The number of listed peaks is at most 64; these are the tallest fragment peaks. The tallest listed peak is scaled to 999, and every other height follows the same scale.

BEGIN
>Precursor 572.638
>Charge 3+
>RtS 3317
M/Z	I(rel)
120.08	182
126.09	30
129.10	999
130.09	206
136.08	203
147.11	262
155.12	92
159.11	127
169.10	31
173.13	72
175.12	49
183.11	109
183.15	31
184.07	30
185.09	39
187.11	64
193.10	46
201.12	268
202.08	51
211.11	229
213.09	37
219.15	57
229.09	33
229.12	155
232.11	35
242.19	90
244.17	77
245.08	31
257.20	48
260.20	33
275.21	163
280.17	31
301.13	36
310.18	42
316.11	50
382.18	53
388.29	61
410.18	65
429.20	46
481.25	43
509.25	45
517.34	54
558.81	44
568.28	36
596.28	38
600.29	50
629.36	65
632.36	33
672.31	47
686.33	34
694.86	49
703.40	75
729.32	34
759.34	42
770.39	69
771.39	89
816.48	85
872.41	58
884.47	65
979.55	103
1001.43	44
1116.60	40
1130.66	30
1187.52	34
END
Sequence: (+42.01)-VSVSNAHYLADELKK - 0.85
PTMs: acetylation on the N-terminus; Elemental formula: C76H122N20O25; Calculated monoisotopic mass: 1714.8890 Da; Cleavages seen: 11 of 14; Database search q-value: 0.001; Observed mass: 1714.892 Da; Residues the ladder does not order: V1-S2, S4-A6
Peaks accounted for:
y1-H2O: 129.10
a2: 201.12
y1: 147.11
b2-H2O: 211.11
y1-NH3: 130.09
imm Y: 136.08
y2: 275.21
b2: 229.12
y8: 979.55
y7: 816.48
y6: 703.40
SNAH internal: 410.18
y3: 388.29
y4: 517.34
ADE internal: 316.11
y12++: 694.86
y2-H2O: 257.20
LADE internal: 429.20
y9++: 558.81
b3-H2O: 310.18
y9: 1116.60
y5: 632.36

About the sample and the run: Origin (species): Treponema denticola ATCC 35405. Recorded for this sample: strain: ATCC 35405. Protein digestion was performed with trypsin. Spectra were recorded on Q Exactive using HCD fragmentation.